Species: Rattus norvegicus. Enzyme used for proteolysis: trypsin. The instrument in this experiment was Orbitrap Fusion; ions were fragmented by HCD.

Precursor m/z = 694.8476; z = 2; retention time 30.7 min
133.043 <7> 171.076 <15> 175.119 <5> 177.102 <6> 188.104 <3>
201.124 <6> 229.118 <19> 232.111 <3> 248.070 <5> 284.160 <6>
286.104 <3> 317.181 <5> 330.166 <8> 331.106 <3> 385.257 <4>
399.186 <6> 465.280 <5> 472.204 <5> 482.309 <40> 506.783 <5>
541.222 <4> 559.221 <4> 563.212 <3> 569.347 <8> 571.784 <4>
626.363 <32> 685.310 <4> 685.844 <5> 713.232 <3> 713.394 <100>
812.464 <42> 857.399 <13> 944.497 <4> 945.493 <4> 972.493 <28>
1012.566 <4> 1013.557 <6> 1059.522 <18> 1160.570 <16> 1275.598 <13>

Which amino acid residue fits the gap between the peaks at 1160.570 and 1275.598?
Taking the difference yields 115.028, in agreement with aspartate (D), residue mass 115.027.

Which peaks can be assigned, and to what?
* 175.119 = y1 +R
* 385.257 = y3 +PL
* 482.309 = y4 +P
* 626.363 = y6 +GS
* 713.394 = y7 +S
* 812.464 = y8 +V
* 972.493 = y9 +C(cam)
* 1059.522 = y10 +S
* 1160.570 = y11 +T
* 1275.598 = y12 +D
* 229.118 = b2 +ID
* 330.166 = b3 +T
* 465.280 = y4-NH3
* 571.784 = y11-H2O++
* 399.186 = b4-H2O
* 559.221 = b5-H2O
* 201.124 = a2
* 685.844 = precursor-H2O++
* 248.070 = SC(cam) internal
* 133.043 = Imm-C(cam)

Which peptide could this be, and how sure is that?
{"IDTSC(cam)VSGSPPLR": "99%"}

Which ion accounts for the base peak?
m/z 713.394, ion y7, the last 7 residues (SGSPPLR), charge 1+.

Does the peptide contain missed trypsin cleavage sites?
Missed cleavages: none.

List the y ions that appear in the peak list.
y1, y3, y4, y6, y7, y8, y9, y10, y11 and y12.

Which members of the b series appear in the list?
b2 and b3.